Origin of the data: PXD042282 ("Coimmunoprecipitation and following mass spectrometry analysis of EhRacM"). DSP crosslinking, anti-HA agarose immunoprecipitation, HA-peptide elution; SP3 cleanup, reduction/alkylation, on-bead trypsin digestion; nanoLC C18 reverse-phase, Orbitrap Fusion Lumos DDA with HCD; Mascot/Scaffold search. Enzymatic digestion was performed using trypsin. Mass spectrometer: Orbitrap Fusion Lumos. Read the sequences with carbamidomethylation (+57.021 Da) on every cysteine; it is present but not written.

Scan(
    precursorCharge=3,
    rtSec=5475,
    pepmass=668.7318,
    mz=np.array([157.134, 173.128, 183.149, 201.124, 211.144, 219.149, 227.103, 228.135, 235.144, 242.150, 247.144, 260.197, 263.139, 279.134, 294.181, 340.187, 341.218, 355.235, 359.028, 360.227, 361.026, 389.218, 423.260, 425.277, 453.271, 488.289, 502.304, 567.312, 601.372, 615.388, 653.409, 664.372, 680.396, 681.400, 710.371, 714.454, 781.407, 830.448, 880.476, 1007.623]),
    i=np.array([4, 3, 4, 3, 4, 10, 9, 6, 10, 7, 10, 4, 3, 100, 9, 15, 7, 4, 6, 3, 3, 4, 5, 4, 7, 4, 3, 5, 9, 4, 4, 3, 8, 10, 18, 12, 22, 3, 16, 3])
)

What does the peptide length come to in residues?
A total of 18 residues.

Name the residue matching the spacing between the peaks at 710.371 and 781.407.
Difference 71.036, in line with alanine (A) (residue mass 71.037).

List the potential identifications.
VFLQILPLTVVAGTEYLK
Chance of being right: 99%

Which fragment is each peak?
260.197: y(2) +LK
423.260: y(3) +Y
710.371: y(6) +GTE
781.407: y(7) +A
880.476: y(8) +V
247.144: b(2) +VF
360.227: b(3) +L
488.289: b(4) +Q
601.372: b(5) +I
714.454: b(6) +L
1007.623: b(9)-18
219.149: a(2)
228.135: internal VAG
355.235: internal LQI
389.218: internal FLQ
425.277: internal LPLT
502.304: internal FLQI

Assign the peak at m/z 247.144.
m/z: 247.144 | Ion: b(2) | Description: the first 2 residues (VF), charge 1+

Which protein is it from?
MIB/HERC2 domain-containing protein (EHI_188760, C4M2U3), residues 33 to 50; it is shared, with other genes numbering 1.

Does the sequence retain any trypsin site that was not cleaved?
No site was missed.